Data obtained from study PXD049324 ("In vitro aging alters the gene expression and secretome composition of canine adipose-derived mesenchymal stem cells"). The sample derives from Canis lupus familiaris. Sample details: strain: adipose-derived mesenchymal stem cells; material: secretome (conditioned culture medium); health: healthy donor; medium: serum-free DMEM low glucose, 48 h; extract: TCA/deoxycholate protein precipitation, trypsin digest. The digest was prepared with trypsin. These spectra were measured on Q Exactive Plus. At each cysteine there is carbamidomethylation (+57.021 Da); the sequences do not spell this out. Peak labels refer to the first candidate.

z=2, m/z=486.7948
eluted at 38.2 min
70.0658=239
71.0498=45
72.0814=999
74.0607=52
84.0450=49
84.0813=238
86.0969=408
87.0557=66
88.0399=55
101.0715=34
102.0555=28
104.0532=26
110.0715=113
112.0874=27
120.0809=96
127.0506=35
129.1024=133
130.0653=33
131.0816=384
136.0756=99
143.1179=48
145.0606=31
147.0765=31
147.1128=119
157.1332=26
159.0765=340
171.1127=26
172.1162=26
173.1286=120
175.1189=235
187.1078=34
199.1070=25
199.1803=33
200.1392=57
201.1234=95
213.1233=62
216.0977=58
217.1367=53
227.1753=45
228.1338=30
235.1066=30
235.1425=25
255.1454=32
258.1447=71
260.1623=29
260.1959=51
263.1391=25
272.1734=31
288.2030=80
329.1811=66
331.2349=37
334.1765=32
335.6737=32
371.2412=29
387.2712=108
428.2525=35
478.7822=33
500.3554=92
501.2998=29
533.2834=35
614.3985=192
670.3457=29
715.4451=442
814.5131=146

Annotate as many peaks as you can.
175.1189  y1
288.2030  y2
387.2712  y3
500.3554  y4
614.3985  y5
715.4451  y6
814.5131  y7
159.0765  b2
258.1447  b3
131.0816  a2
143.1179  int AV-CO
171.1127  int AV
173.1286  int VT-CO
200.1392  int NL-CO
201.1234  int VT
216.0977  int TN
228.1338  int NL
329.1811  int TNL
428.2525  int VTNL
72.0814  Imm-V
74.0607  Imm-T
86.0969  Imm-L/I
87.0557  Imm-N
112.0874  Imm-R-NH3

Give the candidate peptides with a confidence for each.
SAVTNLVLR
Estimated probability: 99%
Other possibilities: none close

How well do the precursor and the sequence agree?
The theoretical m/z is 486.7955, which gives an error of -1.4 ppm.

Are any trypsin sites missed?
None present.